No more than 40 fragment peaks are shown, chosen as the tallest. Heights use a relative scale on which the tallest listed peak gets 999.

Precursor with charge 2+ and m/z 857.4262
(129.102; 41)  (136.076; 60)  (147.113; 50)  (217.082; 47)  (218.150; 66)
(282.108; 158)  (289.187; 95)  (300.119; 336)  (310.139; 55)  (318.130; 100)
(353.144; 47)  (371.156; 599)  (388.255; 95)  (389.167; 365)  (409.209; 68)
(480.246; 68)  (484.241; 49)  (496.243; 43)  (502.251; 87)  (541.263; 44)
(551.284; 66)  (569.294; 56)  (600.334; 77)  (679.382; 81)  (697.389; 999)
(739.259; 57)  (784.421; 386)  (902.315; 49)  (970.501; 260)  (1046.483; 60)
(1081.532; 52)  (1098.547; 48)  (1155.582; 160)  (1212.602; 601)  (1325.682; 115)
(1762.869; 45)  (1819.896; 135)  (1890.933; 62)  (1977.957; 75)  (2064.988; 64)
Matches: {"DTTAIGGQWSPPDVAAK": "99%"}
Modifications: none; Bonds covered: 13 of 16; Protein's organism: Verticillium dahliae; Measured neutral mass: 1712.838 Da; Order taken from the database: D1-T2, G7-Q8, P12-D13
Ions assigned: {"y(1) +K": 147.113, "y(2) +A": 218.150, "y(3) +A": 289.187, "y(4) +V": 388.255, "y(6) +PD": 600.334, "y(7) +P": 697.389, "y(8) +S": 784.421, "y(9) +W": 970.501, "y(11) +GQ": 1155.582, "y(12) +G": 1212.602, "y(13) +I": 1325.682, "b(2) +DT": 217.082, "b(3) +T": 318.130, "b(4) +A": 389.167, "b(5) +I": 502.251, "y(1)-18": 129.102, "y(7)-18": 679.382, "y(10)-17": 1081.532, "y(11)-18^2+": 569.294, "b(3)-18": 300.119, "b(4)-18": 371.156, "b(5)-18": 484.241, "b(6)-18": 541.263, "internal PPD": 310.139, "internal PPDV": 409.209, "internal PPDVA": 480.246, "internal PPDVAA": 551.284}

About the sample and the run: organism=Verticillium dahliae JR2. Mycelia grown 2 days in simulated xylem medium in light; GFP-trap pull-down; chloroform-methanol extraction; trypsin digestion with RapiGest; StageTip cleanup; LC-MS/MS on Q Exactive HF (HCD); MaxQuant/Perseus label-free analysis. Recorded for this sample: strain: JR2; material: mycelium; medium: simulated xylem medium; time: 2 days; extract: GFP pull-down eluate. The digestion used trypsin. The mass spectrometer was Q Exactive HF. Fragment m/z values are singly charged equivalents where a charge could be assigned, and as recorded otherwise.